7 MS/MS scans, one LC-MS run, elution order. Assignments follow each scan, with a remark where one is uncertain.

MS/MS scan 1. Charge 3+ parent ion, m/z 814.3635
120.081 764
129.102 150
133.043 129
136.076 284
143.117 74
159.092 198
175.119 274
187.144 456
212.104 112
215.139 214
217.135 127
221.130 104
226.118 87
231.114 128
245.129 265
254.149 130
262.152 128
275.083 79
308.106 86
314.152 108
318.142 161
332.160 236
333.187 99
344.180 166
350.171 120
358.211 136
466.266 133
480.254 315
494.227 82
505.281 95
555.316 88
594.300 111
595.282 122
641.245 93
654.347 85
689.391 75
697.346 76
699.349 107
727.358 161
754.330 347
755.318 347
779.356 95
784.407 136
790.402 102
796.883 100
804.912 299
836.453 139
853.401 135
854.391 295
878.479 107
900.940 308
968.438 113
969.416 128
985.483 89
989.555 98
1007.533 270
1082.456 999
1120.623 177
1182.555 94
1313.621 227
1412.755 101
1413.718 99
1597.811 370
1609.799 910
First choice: FTTMPFLFC[Carbamidomethyl]NVNDVC[Carbamidomethyl]NFASR via the M+1 peak
Certainty: likely
Not ruled out: FSTMPFLFC[Carbamidomethyl]N[Deamidated]INN[Deamidated]VC[Carbamidomethyl]NFASR (long shot)
Peak identities, assuming the first:
120.081 764 imm F
129.102 150 ?
133.043 129 imm C(cam)
136.076 284 ?
143.117 74 ?
159.092 198 ?
175.119 274 y(1)
187.144 456 ?
212.104 112 ?
215.139 214 ?
217.135 127 ?
221.130 104 a(2)
226.118 87 ?
231.114 128 b(2)-H2O
245.129 265 y(2)-NH3
254.149 130 ?
262.152 128 y(2)
275.083 79 ?
308.106 86 ?
314.152 108 ?
318.142 161 ?
332.160 236 b(3)-H2O
333.187 99 y(3)
344.180 166 ?
350.171 120 b(3)
358.211 136 internal PFL
466.266 133 ?
480.254 315 y(4)
494.227 82 ?
505.281 95 internal PFLF
555.316 88 ?
594.300 111 y(5)
595.282 122 ?
641.245 93 ?
654.347 85 ?
689.391 75 ?
697.346 76 ?
699.349 107 ?
727.358 161 ?
754.330 347 y(6)
755.318 347 ?
779.356 95 internal PFLFC[Carbamidomethyl]N
784.407 136 ?
790.402 102 ?
796.883 100 ?
804.912 299 ?
836.453 139 ?
853.401 135 y(7)
854.391 295 ?
878.479 107 ?
900.940 308 ?
968.438 113 y(8)
969.416 128 ?
985.483 89 b(8)
989.555 98 ?
1007.533 270 ?
1082.456 999 y(9)
1120.623 177 ?
1182.555 94 ?
1313.621 227 ?
1412.755 101 ?
1413.718 99 ?
1597.811 370 ?
1609.799 910 ?

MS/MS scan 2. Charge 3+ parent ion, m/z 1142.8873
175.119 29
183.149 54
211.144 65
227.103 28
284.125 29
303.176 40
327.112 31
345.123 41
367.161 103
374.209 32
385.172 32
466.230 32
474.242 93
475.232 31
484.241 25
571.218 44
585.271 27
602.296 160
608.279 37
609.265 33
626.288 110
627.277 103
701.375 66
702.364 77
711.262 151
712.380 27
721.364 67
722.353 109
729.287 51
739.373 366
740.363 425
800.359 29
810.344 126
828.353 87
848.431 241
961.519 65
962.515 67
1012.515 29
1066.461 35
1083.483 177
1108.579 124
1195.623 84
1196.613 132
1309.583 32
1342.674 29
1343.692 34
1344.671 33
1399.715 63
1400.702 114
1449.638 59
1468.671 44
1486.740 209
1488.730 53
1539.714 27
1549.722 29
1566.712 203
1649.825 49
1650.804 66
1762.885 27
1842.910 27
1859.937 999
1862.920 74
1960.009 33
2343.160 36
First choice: HSQTTAIPSC[Carbamidomethyl]PEGTVPLYSGFSFLFVQGNQR via the M+1 peak
Certainty: very likely
Bonds covered: 19 of 30
Peak identities:
175.119 29 y(1)
183.149 54 internal IP-CO
211.144 65 internal IP
227.103 28 internal PE
284.125 29 internal PEG
303.176 40 y(2)
327.112 31 internal PSC[Carbamidomethyl]-H2O
345.123 41 internal PSC[Carbamidomethyl]
367.161 103 ?
374.209 32 internal PLY
385.172 32 internal PEGT
466.230 32 ?
474.242 93 y(4)
475.232 31 ?
484.241 25 internal PEGTV
571.218 44 internal PSC[Carbamidomethyl]PE
585.271 27 y(5)-NH3
602.296 160 y(5)
608.279 37 b(6)-H2O
609.265 33 b(6)-NH3
626.288 110 b(6)
627.277 103 ?
701.375 66 y(6)
702.364 77 ?
711.262 151 ?
712.380 27 ?
721.364 67 b(7)-H2O
722.353 109 b(7)-NH3
729.287 51 ?
739.373 366 b(7)
740.363 425 ?
800.359 29 ?
810.344 126 ?
828.353 87 ?
848.431 241 y(7)
961.519 65 y(8)
962.515 67 y(8) 13C
1012.515 29 ?
1066.461 35 b(10)-NH3
1083.483 177 b(10)
1108.579 124 y(9)
1195.623 84 y(10)
1196.613 132 ?
1309.583 32 b(12)
1342.674 29 y(11)
1343.692 34 ?
1344.671 33 ?
1399.715 63 y(12)
1400.702 114 y(25)²⁺
1449.638 59 b(14)-H2O
1468.671 44 ?
1486.740 209 y(13)
1488.730 53 ?
1539.714 27 ?
1549.722 29 ?
1566.712 203 b(15)
1649.825 49 y(14)
1650.804 66 ?
1762.885 27 y(15)
1842.910 27 y(16)-NH3
1859.937 999 y(16)
1862.920 74 ?
1960.009 33 ?
2343.160 36 y(21)

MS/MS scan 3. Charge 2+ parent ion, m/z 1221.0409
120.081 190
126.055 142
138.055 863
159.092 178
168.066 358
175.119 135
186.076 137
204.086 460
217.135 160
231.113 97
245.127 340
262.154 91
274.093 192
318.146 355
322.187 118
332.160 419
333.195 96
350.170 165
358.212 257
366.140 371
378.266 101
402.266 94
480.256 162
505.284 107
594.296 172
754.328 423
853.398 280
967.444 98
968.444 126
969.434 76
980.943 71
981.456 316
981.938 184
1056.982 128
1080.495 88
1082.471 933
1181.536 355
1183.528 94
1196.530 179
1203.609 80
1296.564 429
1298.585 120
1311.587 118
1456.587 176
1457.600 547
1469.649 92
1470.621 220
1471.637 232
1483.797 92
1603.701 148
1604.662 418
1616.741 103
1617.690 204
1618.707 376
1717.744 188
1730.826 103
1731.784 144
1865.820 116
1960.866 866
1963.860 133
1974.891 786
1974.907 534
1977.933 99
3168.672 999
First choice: FTTMPFLFC[Carbamidomethyl]N[Deamidated]VNDVC[Carbamidomethyl]NFASR
Certainty: near certain
Mass error: +0.9 ppm
Bonds covered: 12 of 19
Peak identities:
120.081 190 imm F
126.055 142 ?
138.055 863 ?
159.092 178 ?
168.066 358 ?
175.119 135 y(1)
186.076 137 ?
204.086 460 ?
217.135 160 ?
231.113 97 b(2)-H2O
245.127 340 y(2)-NH3
262.154 91 y(2)
274.093 192 ?
318.146 355 ?
322.187 118 ?
332.160 419 b(3)-H2O
333.195 96 ?
350.170 165 b(3)
358.212 257 internal PFL
366.140 371 ?
378.266 101 ?
402.266 94 ?
480.256 162 y(4)
505.284 107 internal PFLF
594.296 172 y(5)
754.328 423 y(6)
853.398 280 y(7)
967.444 98 ?
968.444 126 ?
969.434 76 ?
980.943 71 y(16)²⁺
981.456 316 ?
981.938 184 ?
1056.982 128 ?
1080.495 88 ?
1082.471 933 y(9)
1181.536 355 y(10)
1183.528 94 ?
1196.530 179 ?
1203.609 80 ?
1296.564 429 y(11)
1298.585 120 ?
1311.587 118 ?
1456.587 176 y(12)
1457.600 547 ?
1469.649 92 ?
1470.621 220 ?
1471.637 232 ?
1483.797 92 ?
1603.701 148 ?
1604.662 418 ?
1616.741 103 ?
1617.690 204 ?
1618.707 376 ?
1717.744 188 ?
1730.826 103 ?
1731.784 144 ?
1865.820 116 ?
1960.866 866 y(16)
1963.860 133 ?
1974.891 786 ?
1974.907 534 ?
1977.933 99 ?
3168.672 999 ?

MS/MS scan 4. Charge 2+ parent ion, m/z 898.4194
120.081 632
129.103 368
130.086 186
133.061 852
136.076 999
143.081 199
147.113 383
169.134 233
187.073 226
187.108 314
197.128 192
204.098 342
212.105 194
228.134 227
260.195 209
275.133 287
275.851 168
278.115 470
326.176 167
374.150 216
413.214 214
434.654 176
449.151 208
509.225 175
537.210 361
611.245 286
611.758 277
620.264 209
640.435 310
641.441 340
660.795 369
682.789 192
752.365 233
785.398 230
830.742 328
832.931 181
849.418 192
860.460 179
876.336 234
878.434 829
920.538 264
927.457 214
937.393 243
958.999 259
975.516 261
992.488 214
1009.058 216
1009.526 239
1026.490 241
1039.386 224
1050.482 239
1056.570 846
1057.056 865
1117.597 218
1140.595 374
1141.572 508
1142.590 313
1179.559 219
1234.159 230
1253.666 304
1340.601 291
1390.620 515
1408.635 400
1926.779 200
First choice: VC[Carbamidomethyl]NYVN[Deamidated]WIQ[Deamidated]QTIAAN
Certainty: toss-up
Not ruled out: VC[Carbamidomethyl]NYVN[Deamidated]WIQQ[Deamidated]TIAAN (toss-up)
Peak identities, assuming the first:
120.081 632 ?
129.103 368 ?
130.086 186 ?
133.061 852 y(1)
136.076 999 imm Y
143.081 199 ?
147.113 383 ?
169.134 233 ?
187.073 226 y(2)-NH3
187.108 314 ?
197.128 192 ?
204.098 342 y(2)
212.105 194 ?
228.134 227 ?
260.195 209 ?
275.133 287 y(3)
275.851 168 ?
278.115 470 ?
326.176 167 ?
374.150 216 b(3)
413.214 214 ?
434.654 176 ?
449.151 208 ?
509.225 175 ?
537.210 361 b(4)
611.245 286 ?
611.758 277 ?
620.264 209 ?
640.435 310 ?
641.441 340 ?
660.795 369 ?
682.789 192 ?
752.365 233 ?
785.398 230 ?
830.742 328 ?
832.931 181 ?
849.418 192 ?
860.460 179 ?
876.336 234 ?
878.434 829 ?
920.538 264 ?
927.457 214 ?
937.393 243 b(7)
958.999 259 ?
975.516 261 ?
992.488 214 ?
1009.058 216 ?
1009.526 239 ?
1026.490 241 ?
1039.386 224 ?
1050.482 239 b(8)
1056.570 846 ?
1057.056 865 ?
1117.597 218 ?
1140.595 374 ?
1141.572 508 ?
1142.590 313 ?
1179.559 219 ?
1234.159 230 ?
1253.666 304 ?
1340.601 291 ?
1390.620 515 b(11)-H2O
1408.635 400 b(11)
1926.779 200 ?

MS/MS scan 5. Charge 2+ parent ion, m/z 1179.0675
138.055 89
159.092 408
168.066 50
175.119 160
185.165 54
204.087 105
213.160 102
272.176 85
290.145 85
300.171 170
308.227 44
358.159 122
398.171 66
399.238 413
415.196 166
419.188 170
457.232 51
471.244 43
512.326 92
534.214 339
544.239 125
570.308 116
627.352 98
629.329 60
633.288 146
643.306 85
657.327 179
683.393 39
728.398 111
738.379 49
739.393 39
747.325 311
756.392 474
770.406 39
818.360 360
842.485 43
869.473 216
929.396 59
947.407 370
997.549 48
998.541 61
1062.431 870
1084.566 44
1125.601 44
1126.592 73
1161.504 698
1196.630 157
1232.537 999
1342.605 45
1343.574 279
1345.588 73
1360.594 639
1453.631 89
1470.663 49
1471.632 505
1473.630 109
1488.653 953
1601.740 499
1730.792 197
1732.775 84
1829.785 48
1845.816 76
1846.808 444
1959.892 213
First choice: EKQLQELQQQQEEEER[Deamidated]QR
Certainty: toss-up
Not ruled out: EKQLQELQQQQ[Deamidated]EEEERQR (long shot); EKQLQELQQQ[Deamidated]QEEEERQR (long shot)
Peak identities, assuming the first:
138.055 89 ?
159.092 408 ?
168.066 50 ?
175.119 160 y(1)
185.165 54 ?
204.087 105 ?
213.160 102 ?
272.176 85 ?
290.145 85 ?
300.171 170 ?
308.227 44 ?
358.159 122 ?
398.171 66 ?
399.238 413 ?
415.196 166 internal ER[Deamidated]Q
419.188 170 ?
457.232 51 ?
471.244 43 ?
512.326 92 ?
534.214 339 ?
544.239 125 internal EER[Deamidated]Q
570.308 116 ?
627.352 98 b(5)
629.329 60 ?
633.288 146 ?
643.306 85 ?
657.327 179 ?
683.393 39 ?
728.398 111 ?
738.379 49 b(6)-H2O
739.393 39 ?
747.325 311 ?
756.392 474 b(6)
770.406 39 ?
818.360 360 ?
842.485 43 ?
869.473 216 b(7)
929.396 59 ?
947.407 370 ?
997.549 48 b(8)
998.541 61 ?
1062.431 870 ?
1084.566 44 ?
1125.601 44 b(9)
1126.592 73 ?
1161.504 698 ?
1196.630 157 ?
1232.537 999 y(9)
1342.605 45 y(10)-H2O
1343.574 279 y(10)-NH3
1345.588 73 ?
1360.594 639 y(10)
1453.631 89 ?
1470.663 49 y(11)-H2O
1471.632 505 y(11)-NH3
1473.630 109 ?
1488.653 953 y(11)
1601.740 499 y(12)
1730.792 197 y(13)
1732.775 84 ?
1829.785 48 ?
1845.816 76 ?
1846.808 444 ?
1959.892 213 ?

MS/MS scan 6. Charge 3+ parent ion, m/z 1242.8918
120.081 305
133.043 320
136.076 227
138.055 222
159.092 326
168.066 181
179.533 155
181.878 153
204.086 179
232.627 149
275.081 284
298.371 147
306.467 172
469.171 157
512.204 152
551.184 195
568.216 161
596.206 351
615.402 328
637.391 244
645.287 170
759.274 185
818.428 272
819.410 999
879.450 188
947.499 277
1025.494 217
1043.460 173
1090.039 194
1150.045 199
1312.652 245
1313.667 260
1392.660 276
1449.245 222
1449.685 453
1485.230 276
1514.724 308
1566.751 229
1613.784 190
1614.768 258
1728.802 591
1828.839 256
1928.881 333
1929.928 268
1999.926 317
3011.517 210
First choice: GTC[Carbamidomethyl]NYYANSYSFWLATVDVSDMFSKP[Oxidation]Q[Deamidated]SETLK
Certainty: very likely
Mass error: -0.2 ppm
Bonds covered: 11 of 31
Peak identities:
120.081 305 imm F
133.043 320 imm C(cam)
136.076 227 imm Y
138.055 222 ?
159.092 326 imm W
168.066 181 ?
179.533 155 ?
181.878 153 ?
204.086 179 ?
232.627 149 ?
275.081 284 internal C[Carbamidomethyl]N
298.371 147 ?
306.467 172 ?
469.171 157 ?
512.204 152 ?
551.184 195 ?
568.216 161 a(5)
596.206 351 b(5)
615.402 328 ?
637.391 244 ?
645.287 170 ?
759.274 185 b(6)
818.428 272 ?
819.410 999 y(7)
879.450 188 ?
947.499 277 y(8)
1025.494 217 ?
1043.460 173 ?
1090.039 194 ?
1150.045 199 y(20)²⁺
1312.652 245 y(11)
1313.667 260 y(11) 13C
1392.660 276 ?
1449.245 222 ?
1449.685 453 ?
1485.230 276 ?
1514.724 308 y(13)
1566.751 229 ?
1613.784 190 y(14)
1614.768 258 ?
1728.802 591 y(15)
1828.839 256 ?
1928.881 333 y(17)
1929.928 268 ?
1999.926 317 y(18)
3011.517 210 ?

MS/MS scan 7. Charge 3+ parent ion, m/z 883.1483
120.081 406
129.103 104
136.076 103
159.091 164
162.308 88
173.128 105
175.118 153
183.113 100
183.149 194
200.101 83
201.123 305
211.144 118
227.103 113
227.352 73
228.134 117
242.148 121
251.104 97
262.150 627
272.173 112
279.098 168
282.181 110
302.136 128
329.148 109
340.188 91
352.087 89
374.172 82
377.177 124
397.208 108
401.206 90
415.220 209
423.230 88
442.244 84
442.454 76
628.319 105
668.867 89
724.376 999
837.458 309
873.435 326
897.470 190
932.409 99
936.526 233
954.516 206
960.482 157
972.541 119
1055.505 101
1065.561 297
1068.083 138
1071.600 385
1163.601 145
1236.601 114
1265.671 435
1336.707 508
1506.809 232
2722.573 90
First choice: LSVDVNILESAGIASLEVLPLHN[Deamidated]SR
Certainty: near certain
Mass error: +0.1 ppm
Bonds covered: 14 of 24
Peak identities:
120.081 406 ?
129.103 104 ?
136.076 103 ?
159.091 164 ?
162.308 88 ?
173.128 105 a(2)
175.118 153 y(1)
183.113 100 b(2)-H2O
183.149 194 internal LP-CO
200.101 83 ?
201.123 305 b(2)
211.144 118 internal LP
227.103 113 ?
227.352 73 ?
228.134 117 internal NI
242.148 121 internal AGI
251.104 97 ?
262.150 627 y(2)
272.173 112 ?
279.098 168 ?
282.181 110 b(3)-H2O
302.136 128 internal SVD
329.148 109 ?
340.188 91 ?
352.087 89 ?
374.172 82 ?
377.177 124 y(3)
397.208 108 b(4)-H2O
401.206 90 ?
415.220 209 b(4)
423.230 88 ?
442.244 84 ?
442.454 76 ?
628.319 105 b(6)
668.867 89 y(12)²⁺
724.376 999 y(6)
837.458 309 y(7)
873.435 326 ?
897.470 190 y(17)²⁺
932.409 99 ?
936.526 233 y(8)
954.516 206 ?
960.482 157 ?
972.541 119 ?
1055.505 101 ?
1065.561 297 y(9)
1068.083 138 ?
1071.600 385 ?
1163.601 145 ?
1236.601 114 ?
1265.671 435 y(11)
1336.707 508 y(12)
1506.809 232 y(14)
2722.573 90 ?

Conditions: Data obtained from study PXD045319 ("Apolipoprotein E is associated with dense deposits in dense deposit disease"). Organism(s): Homo sapiens. Recorded for this sample: material: laser-microdissected glomeruli (FFPE kidney biopsy). The proteins underwent trypsin digestion.